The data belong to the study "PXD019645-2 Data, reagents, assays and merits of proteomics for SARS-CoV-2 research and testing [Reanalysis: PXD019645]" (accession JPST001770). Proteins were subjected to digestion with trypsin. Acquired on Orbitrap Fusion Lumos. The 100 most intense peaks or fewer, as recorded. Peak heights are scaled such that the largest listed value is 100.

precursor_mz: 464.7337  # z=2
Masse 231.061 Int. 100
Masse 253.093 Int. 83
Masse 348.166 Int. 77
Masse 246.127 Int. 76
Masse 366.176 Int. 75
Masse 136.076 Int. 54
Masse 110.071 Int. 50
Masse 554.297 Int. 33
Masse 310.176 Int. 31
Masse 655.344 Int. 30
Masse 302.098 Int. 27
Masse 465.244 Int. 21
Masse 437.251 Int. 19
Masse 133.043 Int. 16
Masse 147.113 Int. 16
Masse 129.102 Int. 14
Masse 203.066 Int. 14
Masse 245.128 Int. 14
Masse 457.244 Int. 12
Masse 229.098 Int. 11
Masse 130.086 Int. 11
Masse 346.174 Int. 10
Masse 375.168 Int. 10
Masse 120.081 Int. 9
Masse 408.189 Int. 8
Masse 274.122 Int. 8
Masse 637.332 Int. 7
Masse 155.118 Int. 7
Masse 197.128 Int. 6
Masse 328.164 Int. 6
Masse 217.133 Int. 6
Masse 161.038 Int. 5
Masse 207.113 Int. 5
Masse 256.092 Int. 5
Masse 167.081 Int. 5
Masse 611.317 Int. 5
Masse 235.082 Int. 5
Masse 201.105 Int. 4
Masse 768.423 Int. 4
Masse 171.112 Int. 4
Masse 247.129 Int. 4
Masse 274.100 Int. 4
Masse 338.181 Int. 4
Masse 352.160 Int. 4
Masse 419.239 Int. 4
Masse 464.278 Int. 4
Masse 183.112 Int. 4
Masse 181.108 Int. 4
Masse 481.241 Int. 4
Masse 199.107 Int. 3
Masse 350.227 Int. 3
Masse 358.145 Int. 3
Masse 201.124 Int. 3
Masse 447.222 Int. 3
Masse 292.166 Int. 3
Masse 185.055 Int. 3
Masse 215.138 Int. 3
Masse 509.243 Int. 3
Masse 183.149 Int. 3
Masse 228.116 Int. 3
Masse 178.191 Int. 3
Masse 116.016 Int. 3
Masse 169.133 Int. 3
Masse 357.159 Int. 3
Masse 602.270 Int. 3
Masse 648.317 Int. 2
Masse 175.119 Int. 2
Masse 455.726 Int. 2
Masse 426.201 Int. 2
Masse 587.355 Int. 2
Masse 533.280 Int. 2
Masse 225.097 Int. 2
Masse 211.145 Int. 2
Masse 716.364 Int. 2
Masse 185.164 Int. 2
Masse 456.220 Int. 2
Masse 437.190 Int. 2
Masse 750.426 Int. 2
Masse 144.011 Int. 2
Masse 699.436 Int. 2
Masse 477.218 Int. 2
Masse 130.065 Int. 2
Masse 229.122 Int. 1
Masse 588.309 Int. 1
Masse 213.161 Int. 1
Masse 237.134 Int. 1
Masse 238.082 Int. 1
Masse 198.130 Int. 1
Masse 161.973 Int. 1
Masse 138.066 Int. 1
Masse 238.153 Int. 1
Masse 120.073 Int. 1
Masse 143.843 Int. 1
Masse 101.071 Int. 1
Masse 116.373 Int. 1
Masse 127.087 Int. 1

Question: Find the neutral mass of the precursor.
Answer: The value is 927.453 Da, the product of (m/z − 1.00728) and 2.

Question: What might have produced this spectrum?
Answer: C(+57.02)LTPFYK - 99%

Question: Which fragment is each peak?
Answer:
y1 147.11
y2 310.18
y3 457.24
y4 554.30
y5 655.34
y6 768.42
b2 274.12
b3 375.17
y1-H2O 129.10
y1-NH3 130.09
y2-H2O 292.17
y5-H2O 637.33
b3-H2O 357.16
a1 133.04
a2 246.13
precursor-H2O^2 455.73
precursor-NH3^2 456.22
internal-TPF-H2O 328.16
internal-TPF 346.17
internal-PFY 408.19
internal-TPFY 509.24
Imm-F 120.08
Imm-Y 136.08
a2 13C 247.13

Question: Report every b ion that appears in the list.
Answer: b2 and b3.

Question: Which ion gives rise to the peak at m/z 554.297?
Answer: Identity of m/z 554.297: y4 - the last 4 residues (PFYK), charge 1+.

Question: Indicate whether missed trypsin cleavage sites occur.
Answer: Zero.

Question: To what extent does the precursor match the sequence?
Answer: Error +0.5 ppm vs. calculated m/z 464.7335.